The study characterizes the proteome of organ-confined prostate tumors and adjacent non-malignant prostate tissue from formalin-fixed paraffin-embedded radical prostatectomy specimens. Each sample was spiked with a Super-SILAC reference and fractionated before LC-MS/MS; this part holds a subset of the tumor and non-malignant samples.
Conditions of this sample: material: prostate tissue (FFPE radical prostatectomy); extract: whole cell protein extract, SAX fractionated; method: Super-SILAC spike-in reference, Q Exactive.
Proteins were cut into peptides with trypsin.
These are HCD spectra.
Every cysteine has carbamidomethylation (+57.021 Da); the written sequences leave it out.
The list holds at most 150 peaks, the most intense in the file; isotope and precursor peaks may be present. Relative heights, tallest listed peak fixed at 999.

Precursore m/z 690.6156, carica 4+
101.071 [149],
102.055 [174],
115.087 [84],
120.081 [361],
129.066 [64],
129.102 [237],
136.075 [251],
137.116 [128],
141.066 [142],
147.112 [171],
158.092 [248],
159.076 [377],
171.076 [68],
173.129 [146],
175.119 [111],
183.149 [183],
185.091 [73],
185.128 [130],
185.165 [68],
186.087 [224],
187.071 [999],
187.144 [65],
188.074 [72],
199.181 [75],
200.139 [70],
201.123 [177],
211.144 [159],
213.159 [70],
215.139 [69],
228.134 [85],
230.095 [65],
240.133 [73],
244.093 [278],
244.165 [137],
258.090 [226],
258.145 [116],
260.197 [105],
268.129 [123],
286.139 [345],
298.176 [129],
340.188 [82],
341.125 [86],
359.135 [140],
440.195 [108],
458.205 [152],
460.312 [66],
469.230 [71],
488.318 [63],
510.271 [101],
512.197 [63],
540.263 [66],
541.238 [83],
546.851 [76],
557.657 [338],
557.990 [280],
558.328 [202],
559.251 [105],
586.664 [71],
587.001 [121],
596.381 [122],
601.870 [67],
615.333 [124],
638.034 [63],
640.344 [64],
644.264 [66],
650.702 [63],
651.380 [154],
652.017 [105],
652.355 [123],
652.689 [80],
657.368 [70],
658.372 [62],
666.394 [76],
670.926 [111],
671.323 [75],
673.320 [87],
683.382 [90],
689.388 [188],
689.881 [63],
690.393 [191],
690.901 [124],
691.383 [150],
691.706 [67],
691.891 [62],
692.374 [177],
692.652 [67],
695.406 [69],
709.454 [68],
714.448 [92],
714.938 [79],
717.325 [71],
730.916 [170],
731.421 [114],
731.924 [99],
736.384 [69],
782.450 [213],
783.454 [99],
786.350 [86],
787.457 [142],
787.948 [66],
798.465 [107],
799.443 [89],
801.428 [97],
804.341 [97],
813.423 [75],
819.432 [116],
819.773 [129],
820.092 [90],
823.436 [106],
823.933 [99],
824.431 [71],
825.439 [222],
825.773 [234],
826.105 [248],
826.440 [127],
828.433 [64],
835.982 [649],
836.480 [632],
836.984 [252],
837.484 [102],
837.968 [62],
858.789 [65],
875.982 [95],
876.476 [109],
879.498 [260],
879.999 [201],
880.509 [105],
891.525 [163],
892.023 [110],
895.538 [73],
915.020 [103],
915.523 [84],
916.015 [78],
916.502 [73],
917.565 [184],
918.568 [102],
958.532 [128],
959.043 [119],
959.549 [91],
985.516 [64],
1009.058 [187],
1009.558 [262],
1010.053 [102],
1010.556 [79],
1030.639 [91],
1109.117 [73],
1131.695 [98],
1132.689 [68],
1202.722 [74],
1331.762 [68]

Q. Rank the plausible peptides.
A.
1. GEVPCTVTSASPLEEATLSELKTVLK (confidence 0.99)

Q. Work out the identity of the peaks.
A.
ion	m/z
imm E	102.055
y1-H2O+	129.102
y1+	147.112
a2+	159.076
b2+	187.071
b2+ isotope	188.074
a3+	258.145
y2+	260.197
b3-H2O+	268.129
b3+	286.139
int(SPL)	298.176
int(PLE)	340.188
int(PCT-H2O)	341.125
int(PCT)	359.135
int(VPCT)	458.205
y4+	460.312
int(PLEE)	469.230
int(PLEEA)	540.263
y15+++	557.657
y15+++ isotope	557.990
y15+++ 2nd isotope	558.328
int(PCTVT)	559.251
y16+++	586.664
y16+++ isotope	587.001
y11++	601.870
b6+	644.264
y12++	666.394
y13++	730.916
y13++ isotope	731.421
y13++ 2nd isotope	731.924
y14++	787.457
y23+++	825.439
y23+++ isotope	825.773
y23+++ 2nd isotope	826.105
y23+++ 3rd isotope	826.440
y15++	835.982
y15++ isotope	836.480
y15++ 2nd isotope	836.984
y15++ 3rd isotope	837.484
y16++	879.498
y16++ isotope	879.999
y16++ 2nd isotope	880.509
y17++	915.020
y17++ isotope	915.523
y8+	917.565
y8+ isotope	918.568
y18++	958.532
y19++	1009.058
y19++ isotope	1009.558
y19++ 2nd isotope	1010.053
y19++ 3rd isotope	1010.556
y9+	1030.639
y21++	1109.117
y10+	1131.695
y10+ isotope	1132.689
y11+	1202.722
y12+	1331.762

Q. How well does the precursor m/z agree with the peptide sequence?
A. The expected m/z is 690.6150, making the error +0.8 ppm.

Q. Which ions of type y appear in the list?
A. y1, y2, y4, y8, y9, y10, y11, y12, y13, y14, y15, y16, y17, y18, y19, y21 and y23.

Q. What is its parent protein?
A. ATP synthase peripheral stalk subunit OSCP, mitochondrial (ATP5PO, P48047), residues 137 to 162.